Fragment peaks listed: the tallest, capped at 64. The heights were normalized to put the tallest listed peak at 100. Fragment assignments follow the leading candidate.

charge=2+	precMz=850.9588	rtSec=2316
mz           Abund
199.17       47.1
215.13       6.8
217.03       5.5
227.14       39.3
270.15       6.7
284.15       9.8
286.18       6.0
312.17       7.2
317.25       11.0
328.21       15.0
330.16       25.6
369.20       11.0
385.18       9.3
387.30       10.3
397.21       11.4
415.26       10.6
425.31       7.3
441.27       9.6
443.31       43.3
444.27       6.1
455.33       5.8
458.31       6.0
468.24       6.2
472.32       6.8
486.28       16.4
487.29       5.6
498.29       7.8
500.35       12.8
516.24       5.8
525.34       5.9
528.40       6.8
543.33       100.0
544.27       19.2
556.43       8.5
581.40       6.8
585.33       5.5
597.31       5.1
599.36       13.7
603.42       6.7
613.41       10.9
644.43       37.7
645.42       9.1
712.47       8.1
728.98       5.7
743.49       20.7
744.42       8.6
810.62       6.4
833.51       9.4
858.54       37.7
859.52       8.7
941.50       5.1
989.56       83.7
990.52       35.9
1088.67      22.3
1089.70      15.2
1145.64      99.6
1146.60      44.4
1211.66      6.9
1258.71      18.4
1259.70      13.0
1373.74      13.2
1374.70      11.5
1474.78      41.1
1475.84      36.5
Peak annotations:
m/z 317.25: y3
m/z 543.33: y5
m/z 644.43: y6
m/z 743.49: y7
m/z 858.54: y8
m/z 989.56: y9
m/z 1088.67: y10
m/z 1145.64: y11
m/z 1258.71: y12
m/z 1373.74: y13
m/z 1474.78: y14
m/z 227.14: b2
m/z 328.21: b3
m/z 443.31: b4
m/z 556.43: b5
m/z 613.41: b6
m/z 712.47: b7
m/z 525.34: y5-H2O
m/z 486.28: y9-H2O++
m/z 728.98: y14-H2O++
m/z 425.31: b4-H2O
m/z 941.50: b9-NH3
m/z 199.17: a2
m/z 415.26: a4
m/z 528.40: a5
m/z 585.33: a6
m/z 444.27: b4 isotope
m/z 544.27: y5 isotope
m/z 645.42: y6 isotope
m/z 744.42: y7 isotope
m/z 859.52: y8 isotope
m/z 990.52: y9 isotope
m/z 1089.70: y10 isotope
m/z 1146.60: y11 isotope
m/z 1259.70: y12 isotope
m/z 1374.70: y13 isotope
m/z 1475.84: y14 isotope
Candidates, best first: {"IITDLGVMDVTPEGLK": "99%"}
Mods: none | Formula: C75H129N17O25S | Cleavages seen: 11 of 15 | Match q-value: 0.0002 | Order not shown by the fragments: P12-E13, G14-K16

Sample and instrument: Conditions of this sample: organism: enrichment culture (Acetobacterium wieringae and Comamonas sp.); material: cells; medium: H2/bicarbonate minimal medium; treatment: no isoprene; time: 10 days. Digestion: trypsin. Instrument: Orbitrap Fusion Lumos; fragmentation: HCD. Expect fragment mass errors of up to 0.5 m/z.